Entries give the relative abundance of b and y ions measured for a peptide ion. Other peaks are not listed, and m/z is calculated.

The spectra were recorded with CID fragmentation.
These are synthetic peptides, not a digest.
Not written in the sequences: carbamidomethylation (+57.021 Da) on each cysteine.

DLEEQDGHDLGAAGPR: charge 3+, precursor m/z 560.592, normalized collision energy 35
- 229.118 (100) b(2)
- 264.648 (10) y(6)^2
- 272.172 (10) y(2)
- 329.193 (200) y(3)
- 358.161 (40) b(3)
- 400.230 (180) y(4)
- 447.233 (20) y(9)^2
- 471.267 (50) y(5)
- 475.744 (40) y(10)^2
- 487.203 (30) b(4)
- 520.202 (20) b(9)^2
- 528.289 (220) y(6)
- 533.257 (90) y(11)^2
- 576.744 (70) b(10)^2
- 597.286 (80) y(12)^2
- 605.255 (80) b(11)^2
- 615.262 (10) b(5)
- 640.773 (150) b(12)^2
- 641.373 (130) y(7)
- 661.808 (210) y(13)^2
- 676.292 (170) b(13)^2
- 704.802 (30) b(14)^2
- 726.329 (999) y(14)^2
- 730.289 (20) b(6)
- 787.310 (20) b(7)
- 1039.396 (10) b(9)

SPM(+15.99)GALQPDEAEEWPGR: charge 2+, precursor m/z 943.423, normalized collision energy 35
- 329.193 (80) y(3)
- 389.149 (20) b(4)
- 460.186 (60) b(5)
- 515.273 (90) y(4)
- 544.736 (20) y(9)^2
- 573.270 (80) b(6)
- 644.315 (50) y(5)
- 701.329 (290) b(7)
- 773.358 (40) y(6)
- 844.395 (40) y(7)
- 851.380 (90) y(15)^2
- 899.907 (20) y(16)^2
- 913.408 (40) b(9)
- 973.437 (60) y(8)
- 1042.451 (20) b(10)
- 1088.464 (10) y(9)
- 1113.488 (20) b(11)
- 1185.517 (999) y(10)
- 1242.531 (30) b(12)
- 1313.576 (180) y(11)
- 1371.573 (50) b(13)
- 1426.660 (110) y(12)
- 1554.718 (40) y(14)
- 1557.653 (80) b(14)

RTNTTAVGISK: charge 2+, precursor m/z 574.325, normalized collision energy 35
- 234.145 (440) y(2)
- 258.156 (40) b(2)
- 347.229 (50) y(3)
- 372.199 (30) b(3)
- 372.704 (20) b(7)^2
- 401.214 (60) b(8)^2
- 404.250 (330) y(4)
- 445.751 (20) y(9)^2
- 457.756 (30) b(9)^2
- 473.247 (60) b(4)
- 496.275 (10) y(10)^2
- 501.272 (100) b(10)^2
- 503.319 (150) y(5)
- 645.331 (190) b(6)
- 675.404 (50) y(7)
- 744.400 (490) b(7)
- 776.451 (20) y(8)
- 801.421 (509) b(8)
- 890.494 (30) y(9)
- 914.505 (999) b(9)
- 991.542 (50) y(10)
- 1001.537 (400) b(10)

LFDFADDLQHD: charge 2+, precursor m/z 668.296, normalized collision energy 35
- 261.160 (176) b(2)
- 271.104 (47) y(2)
- 376.187 (259) b(3)
- 399.162 (35) y(3)
- 480.707 (35) y(8)^2
- 512.246 (141) y(4)
- 523.255 (129) b(4)
- 538.220 (94) y(9)^2
- 594.292 (200) b(5)
- 601.777 (999) b(10)^2
- 611.754 (141) y(10)^2
- 627.273 (200) y(5)
- 709.319 (106) b(6)
- 742.300 (447) y(6)
- 813.337 (505) y(7)
- 824.346 (118) b(7)
- 937.430 (71) b(8)
- 960.406 (353) y(8)
- 1065.489 (71) b(9)
- 1075.433 (776) y(9)
- 1202.548 (12) b(10)
- 1222.501 (35) y(10)

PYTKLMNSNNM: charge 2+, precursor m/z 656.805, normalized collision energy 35
- 261.123 (163) b(2)
- 264.101 (109) y(2)
- 362.171 (174) b(3)
- 378.144 (109) y(3)
- 465.176 (163) y(4)
- 468.236 (22) b(8)^2
- 476.223 (22) y(8)^2
- 490.266 (217) b(4)
- 525.258 (76) b(9)^2
- 579.219 (500) y(5)
- 582.279 (510) b(10)^2
- 603.350 (271) b(5)
- 608.278 (33) y(10)^2
- 710.260 (250) y(6)
- 734.391 (999) b(6)
- 823.344 (195) y(7)
- 848.433 (510) b(7)
- 935.466 (206) b(8)
- 951.439 (174) y(8)
- 1049.508 (271) b(9)
- 1052.486 (727) y(9)
- 1163.551 (54) b(10)
- 1215.550 (98) y(10)

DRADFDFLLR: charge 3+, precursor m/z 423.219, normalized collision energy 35
- 175.119 (91) y(1)
- 201.147 (61) y(3)^2
- 229.603 (15) b(4)^2
- 272.135 (30) b(2)
- 274.681 (318) y(4)^2
- 288.203 (651) y(2)
- 303.138 (76) b(5)^2
- 332.195 (530) y(5)^2
- 343.172 (560) b(3)
- 360.651 (439) b(6)^2
- 401.287 (999) y(3)
- 405.729 (515) y(6)^2
- 434.185 (424) b(7)^2
- 458.199 (197) b(4)
- 490.727 (424) b(8)^2
- 498.761 (197) y(8)^2
- 547.269 (76) b(9)^2
- 548.355 (288) y(4)
- 576.812 (30) y(9)^2
- 605.268 (106) b(5)
- 663.382 (30) y(5)
- 720.295 (197) b(6)
- 867.363 (76) b(7)

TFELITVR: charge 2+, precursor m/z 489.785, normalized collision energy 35
- 175.119 (120) y(1)
- 244.663 (10) y(4)^2
- 249.123 (450) b(2)
- 274.187 (90) y(2)
- 365.727 (10) y(6)^2
- 375.235 (400) y(3)
- 378.166 (280) b(3)
- 439.261 (50) y(7)^2
- 601.403 (340) y(5)
- 604.334 (170) b(5)
- 705.382 (50) b(6)
- 730.446 (999) y(6)
- 804.450 (30) b(7)

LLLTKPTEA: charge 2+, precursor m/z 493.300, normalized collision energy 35
- 227.175 (430) b(2)
- 340.259 (100) b(3)
- 380.216 (90) y(7)^2
- 417.198 (90) y(4)
- 436.758 (10) y(8)^2
- 441.307 (80) b(4)
- 448.776 (90) b(8)^2
- 545.293 (100) y(5)
- 569.402 (40) b(5)
- 646.341 (320) y(6)
- 759.425 (999) y(7)
- 767.503 (30) b(7)
- 872.509 (30) y(8)
- 896.545 (30) b(8)

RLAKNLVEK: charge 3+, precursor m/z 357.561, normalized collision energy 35
- 135.600 (20) b(2)^2
- 147.113 (460) y(1)
- 171.118 (60) b(3)^2
- 235.166 (100) b(4)^2
- 244.658 (120) y(4)^2
- 270.192 (180) b(2)
- 276.155 (220) y(2)
- 292.187 (280) b(5)^2
- 301.679 (120) y(5)^2
- 341.230 (999) b(3)
- 348.729 (779) b(6)^2
- 365.727 (60) y(6)^2
- 375.224 (839) y(3)
- 398.264 (260) b(7)^2
- 401.245 (60) y(7)^2
- 457.787 (160) y(8)^2
- 462.785 (759) b(8)^2
- 469.325 (979) b(4)
- 488.308 (619) y(4)
- 583.367 (60) b(5)
- 602.351 (400) y(5)
- 696.452 (40) b(6)

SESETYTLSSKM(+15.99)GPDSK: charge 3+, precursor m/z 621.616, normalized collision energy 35
- 217.082 (70) b(2)
- 234.145 (20) y(2)
- 476.724 (10) y(9)^2
- 583.790 (20) y(11)^2
- 665.321 (40) y(12)^2
- 715.845 (90) y(13)^2
- 780.367 (90) y(14)^2
- 815.351 (150) b(15)^2
- 823.883 (999) y(15)^2

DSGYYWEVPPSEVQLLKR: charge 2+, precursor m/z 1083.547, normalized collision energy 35
- 583.848 (10) y(10)^2
- 586.214 (20) b(5)
- 657.441 (30) y(5)
- 756.509 (20) y(6)
- 772.294 (20) b(6)
- 790.943 (30) y(13)^2
- 872.475 (20) y(14)^2
- 885.552 (30) y(7)
- 901.336 (70) b(7)
- 972.584 (30) y(8)
- 982.517 (80) y(16)^2
- 1000.405 (160) b(8)
- 1026.033 (130) y(17)^2
- 1069.636 (30) y(9)
- 1166.689 (999) y(10)
- 1265.758 (100) y(11)
- 1394.800 (50) y(12)
- 1580.880 (20) y(13)

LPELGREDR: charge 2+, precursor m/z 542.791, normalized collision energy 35
- 175.119 (402) y(1)
- 211.144 (42) b(2)
- 288.148 (28) y(4)^2
- 290.146 (555) y(2)
- 316.659 (28) y(5)^2
- 340.187 (111) b(3)
- 373.201 (458) y(6)^2
- 419.188 (55) y(3)
- 437.723 (236) y(7)^2
- 453.271 (42) b(4)
- 455.735 (42) b(8)^2
- 486.249 (527) y(8)^2
- 510.292 (139) b(5)
- 632.311 (55) y(5)
- 666.393 (69) b(6)
- 745.395 (55) y(6)
- 795.436 (721) b(7)
- 874.438 (28) y(7)
- 910.463 (999) b(8)

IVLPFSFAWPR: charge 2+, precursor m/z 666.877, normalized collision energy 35
- 213.160 (160) b(2)
- 272.172 (120) y(2)
- 326.244 (220) b(3)
- 423.297 (20) b(4)
- 455.732 (10) y(7)^2
- 458.251 (120) y(3)
- 504.259 (719) y(8)^2
- 529.288 (60) y(4)
- 560.801 (859) y(9)^2
- 570.365 (40) b(5)
- 610.335 (60) y(10)^2
- 657.397 (210) b(6)
- 676.357 (50) y(5)
- 763.389 (40) y(6)
- 804.465 (40) b(7)
- 875.503 (80) b(8)
- 910.457 (20) y(7)
- 1007.510 (999) y(8)
- 1061.582 (150) b(9)
- 1120.594 (180) y(9)
- 1158.635 (10) b(10)

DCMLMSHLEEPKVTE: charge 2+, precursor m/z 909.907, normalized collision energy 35
- 276.065 (40) b(2)
- 348.177 (20) y(3)
- 407.105 (80) b(3)
- 438.164 (10) b(7)^2
- 472.750 (30) y(8)^2
- 476.271 (40) y(4)
- 494.706 (10) b(8)^2
- 520.189 (80) b(4)
- 541.280 (30) y(9)^2
- 559.227 (40) b(9)^2
- 573.324 (500) y(5)
- 584.796 (30) y(10)^2
- 623.749 (30) b(10)^2
- 650.316 (40) y(11)^2
- 651.230 (50) b(5)
- 672.275 (40) b(11)^2
- 702.367 (100) y(6)
- 706.858 (90) y(12)^2
- 736.323 (90) b(12)^2
- 738.262 (50) b(6)
- 772.378 (150) y(13)^2
- 785.857 (719) b(13)^2
- 831.409 (160) y(7)
- 836.381 (769) b(14)^2
- 852.394 (360) y(14)^2
- 875.321 (140) b(7)
- 944.494 (100) y(8)
- 988.405 (190) b(8)
- 1081.552 (140) y(9)
- 1117.448 (350) b(9)
- 1168.584 (230) y(10)
- 1246.490 (999) b(10)
- 1299.625 (130) y(11)
- 1343.543 (20) b(11)
- 1412.709 (50) y(12)
- 1471.638 (60) b(12)
- 1543.750 (30) y(13)
- 1570.706 (10) b(13)